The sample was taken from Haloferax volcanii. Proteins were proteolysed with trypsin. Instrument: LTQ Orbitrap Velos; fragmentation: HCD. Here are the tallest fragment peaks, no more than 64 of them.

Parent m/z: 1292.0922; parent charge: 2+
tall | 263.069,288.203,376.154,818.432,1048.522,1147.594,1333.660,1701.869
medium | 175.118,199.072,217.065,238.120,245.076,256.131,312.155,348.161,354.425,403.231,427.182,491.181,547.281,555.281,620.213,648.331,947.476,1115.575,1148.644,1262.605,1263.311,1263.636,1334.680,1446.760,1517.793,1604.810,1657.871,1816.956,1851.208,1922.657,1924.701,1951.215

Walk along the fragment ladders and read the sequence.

Neutral precursor mass: 2582.170 Da, from m/z 1292.0922 at charge 2+.

The y-ion series, read from the C-terminus, with a start of 19.018 (water plus a proton):
y1 175.118: +156.100 = R
y2 288.203: +113.085 = L/I
y3 403.231: +115.028 = D
y5 547.281: +144.050 = a mass that would fit G + S
y6 648.331: +101.050 = T
y8 818.432: +170.101 = a mass that would fit A + V, or G + L/I
y9 947.476: +129.044 = E
y10 1048.522: +101.046 = T
y11 1147.594: +99.072 = V
y12 1262.605: +115.011 = D
y13 1333.660: +71.055 = A
y14 1446.760: +113.100 = L/I
y15 1517.793: +71.033 = A
y16 1604.810: +87.017 = S
y17 1701.869: +97.059 = P
Last y ion to MH+: 881.31 = unidentified residues

b series (read from the N-terminus; start 1.007, a proton):
b2 263.069: +262.062 = a mass that would fit D + M(+15.99), or M + M
b3 376.154: +113.085 = L/I
b4 491.181: +115.027 = D
b5 620.213: +129.032 = E

Between the cleavages of b 620.213 and y 1701.869, by the precursor mass: 262.10 = a mass that would fit D + F

That gives <gap 262.062>LDE<gap 262.10>PSALADVTE<gap 170.101>T<gap 144.050>DLR; these steps do not settle the rest. I and L are not distinguished.

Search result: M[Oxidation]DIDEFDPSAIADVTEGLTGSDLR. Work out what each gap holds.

Gap 262.062 -> M[Oxidation]D (262.062)
Gap 262.10 -> FD (262.095)
Gap 170.101 -> GL (170.106)
Gap 144.050 -> GS (144.053)
The peptide's calculated mass is 2582.169 Da.

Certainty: 99%
Peak identities: y1 = 175.118, b2-64 = 199.072, int PSA-18 = 238.120, int DE = 245.076, int PSA = 256.131, b2 = 263.069, y2 = 288.203, b3-64 = 312.155, a3 = 348.161, b3 = 376.154, y3 = 403.231, b4-64 = 427.182, b4 = 491.181, y5 = 547.281, b5 = 620.213, y6 = 648.331, y8 = 818.432, y9 = 947.476, y10 = 1048.522, y11 = 1147.594, y12 = 1262.605, y13 = 1333.660, y14 = 1446.760, y15 = 1517.793, y16 = 1604.810, y17 = 1701.869